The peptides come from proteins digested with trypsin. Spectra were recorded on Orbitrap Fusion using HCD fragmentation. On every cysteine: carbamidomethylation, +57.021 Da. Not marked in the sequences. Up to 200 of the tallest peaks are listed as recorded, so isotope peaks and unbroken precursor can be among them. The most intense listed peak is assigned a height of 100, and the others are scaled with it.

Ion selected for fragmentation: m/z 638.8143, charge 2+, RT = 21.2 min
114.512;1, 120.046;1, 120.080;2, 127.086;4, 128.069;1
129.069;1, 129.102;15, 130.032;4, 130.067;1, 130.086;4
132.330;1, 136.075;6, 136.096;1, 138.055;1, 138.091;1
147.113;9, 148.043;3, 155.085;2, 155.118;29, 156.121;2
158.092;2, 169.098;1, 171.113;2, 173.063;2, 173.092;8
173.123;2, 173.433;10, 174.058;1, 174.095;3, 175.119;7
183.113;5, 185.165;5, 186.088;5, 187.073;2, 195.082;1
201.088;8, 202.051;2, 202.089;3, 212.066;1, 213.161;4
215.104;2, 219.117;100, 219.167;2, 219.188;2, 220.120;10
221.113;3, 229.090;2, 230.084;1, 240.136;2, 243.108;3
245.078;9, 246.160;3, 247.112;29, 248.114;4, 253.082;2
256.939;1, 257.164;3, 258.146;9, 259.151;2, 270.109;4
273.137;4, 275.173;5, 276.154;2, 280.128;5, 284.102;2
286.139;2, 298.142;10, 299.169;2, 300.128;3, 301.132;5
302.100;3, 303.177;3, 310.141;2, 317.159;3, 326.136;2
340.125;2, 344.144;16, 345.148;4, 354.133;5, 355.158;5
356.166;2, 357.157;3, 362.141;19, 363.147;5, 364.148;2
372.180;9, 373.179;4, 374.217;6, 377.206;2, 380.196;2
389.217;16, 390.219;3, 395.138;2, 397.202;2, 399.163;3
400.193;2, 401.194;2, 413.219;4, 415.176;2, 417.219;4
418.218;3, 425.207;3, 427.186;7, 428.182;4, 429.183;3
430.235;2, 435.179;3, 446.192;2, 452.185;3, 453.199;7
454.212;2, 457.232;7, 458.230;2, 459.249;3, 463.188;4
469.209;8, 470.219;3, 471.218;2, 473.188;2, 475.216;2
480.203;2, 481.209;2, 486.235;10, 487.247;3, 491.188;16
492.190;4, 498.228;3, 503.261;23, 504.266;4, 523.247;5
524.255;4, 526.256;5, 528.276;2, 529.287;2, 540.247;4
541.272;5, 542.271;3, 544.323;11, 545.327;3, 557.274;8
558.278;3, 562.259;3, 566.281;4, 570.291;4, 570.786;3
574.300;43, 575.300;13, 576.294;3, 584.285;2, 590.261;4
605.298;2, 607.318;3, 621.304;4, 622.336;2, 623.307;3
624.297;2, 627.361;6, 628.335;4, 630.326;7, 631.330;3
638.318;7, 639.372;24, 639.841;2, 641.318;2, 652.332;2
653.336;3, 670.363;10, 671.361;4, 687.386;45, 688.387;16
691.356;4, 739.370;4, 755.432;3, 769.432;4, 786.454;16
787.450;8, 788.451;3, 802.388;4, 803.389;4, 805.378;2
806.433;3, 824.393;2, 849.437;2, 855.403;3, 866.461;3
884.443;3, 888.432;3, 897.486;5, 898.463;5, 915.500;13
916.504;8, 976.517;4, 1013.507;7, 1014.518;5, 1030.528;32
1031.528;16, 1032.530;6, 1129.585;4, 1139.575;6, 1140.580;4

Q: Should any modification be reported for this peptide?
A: Yes; oxidation on M1.

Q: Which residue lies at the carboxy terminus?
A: K = lysine.

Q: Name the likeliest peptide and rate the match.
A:
* M[+15.9949]VDEVLANNQK | 99%

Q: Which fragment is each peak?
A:
mz,ion
129.102,y1-18
130.086,y1-17
147.113,y1
158.092,AN-28 internal
183.113,b2-64
185.165,VL-28 internal
186.088,AN internal
213.161,VL internal
215.104,VD internal
219.117,a2
220.120,a2 isotope
243.108,NQ internal
245.078,DE internal
247.112,b2
248.114,b2 isotope
257.164,y2-18
258.146,y2-17
259.151,y2-17 isotope
275.173,y2
298.142,b3-64
357.157,NNQ internal
362.141,b3
363.147,b3 isotope
364.148,b3 2nd isotope
389.217,y3
390.219,y3 isotope
413.219,LANN internal
427.186,b4-64
457.232,DEVL internal
463.188,a4
486.235,y4-17
491.188,b4
492.190,b4 isotope
503.261,y4
504.266,y4 isotope
526.256,b5-64
557.274,y5-17
558.278,y5-17 isotope
562.259,a5
574.300,y5
575.300,y5 isotope
590.261,b5
670.363,y6-17
671.361,y6-17 isotope
687.386,y6
688.387,y6 isotope
769.432,y7-17
786.454,y7
888.432,b8
897.486,y8-18
898.463,y8-17
915.500,y8
916.504,y8 isotope
1013.507,y9-17
1014.518,y9-17 isotope
1030.528,y9
1031.528,y9 isotope
1032.530,y9 2nd isotope
1129.585,y10

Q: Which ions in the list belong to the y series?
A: y1, y2, y3, y4, y5, y6, y7, y8, y9 and y10.

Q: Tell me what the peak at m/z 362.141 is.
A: m/z 362.141 = b3; the first 3 residues (MVD), charge 1+.

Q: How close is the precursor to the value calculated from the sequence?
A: Calculated m/z 638.8137 implies an error of +0.9 ppm.

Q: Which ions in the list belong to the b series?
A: b2, b3, b4, b5 and b8.